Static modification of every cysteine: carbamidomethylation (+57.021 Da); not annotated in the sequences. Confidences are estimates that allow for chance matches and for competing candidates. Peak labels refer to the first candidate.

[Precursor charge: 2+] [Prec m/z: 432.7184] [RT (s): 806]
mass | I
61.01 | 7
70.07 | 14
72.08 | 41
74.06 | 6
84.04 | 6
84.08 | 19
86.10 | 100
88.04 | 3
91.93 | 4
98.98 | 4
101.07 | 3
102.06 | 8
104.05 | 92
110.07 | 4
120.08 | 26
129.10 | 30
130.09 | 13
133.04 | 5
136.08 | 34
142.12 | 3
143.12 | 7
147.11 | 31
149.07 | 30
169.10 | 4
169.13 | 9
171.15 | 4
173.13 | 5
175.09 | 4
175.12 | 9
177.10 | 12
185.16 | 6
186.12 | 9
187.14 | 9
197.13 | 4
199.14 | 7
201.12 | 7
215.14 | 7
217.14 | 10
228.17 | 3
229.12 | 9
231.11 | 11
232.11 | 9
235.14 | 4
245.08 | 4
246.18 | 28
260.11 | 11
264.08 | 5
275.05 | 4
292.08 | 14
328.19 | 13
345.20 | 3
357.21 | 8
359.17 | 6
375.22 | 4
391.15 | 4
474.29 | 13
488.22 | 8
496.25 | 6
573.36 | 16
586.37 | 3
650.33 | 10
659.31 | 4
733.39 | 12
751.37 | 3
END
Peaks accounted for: [(147.11, "y1 +K"), (246.18, "y2 +V"), (375.22, "y3 +E"), (474.29, "y4 +V"), (573.36, "y5 +V"), (733.39, "y6 +C"), (292.08, "b2 +MC"), (391.15, "b3 +V"), (129.10, "y1-H2O"), (130.09, "y1-NH3"), (228.17, "y2-H2O"), (357.21, "y3-H2O"), (264.08, "a2"), (328.19, "internal VVE"), (359.17, "internal CVV"), (488.22, "internal CVVE"), (72.08, "immonium V"), (84.04, "immonium E-H2O"), (84.08, "immonium K-NH3"), (102.06, "immonium E"), (104.05, "immonium M"), (133.04, "immonium C(cam)")]
Shortlist: {"MCVVEVK": 0.99}
Calculated mass: 863.4245 Da; Intensity explained: 47%; Bonds covered: 6 of 6; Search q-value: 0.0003; Precursor neutral mass: 863.422 Da; Order taken from the database: none

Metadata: Recorded for this sample: organism: SEM1b microbial consortium (Ruminiclostridium thermocellum, Coprothermobacter proteolyticus, Methanothermobacter thermautotrophicus and others); material: cells from culture; medium: spruce cellulose medium; time: 18 h. Peptides were produced with trypsin as the protease. Spectra were recorded on Q Exactive using HCD fragmentation.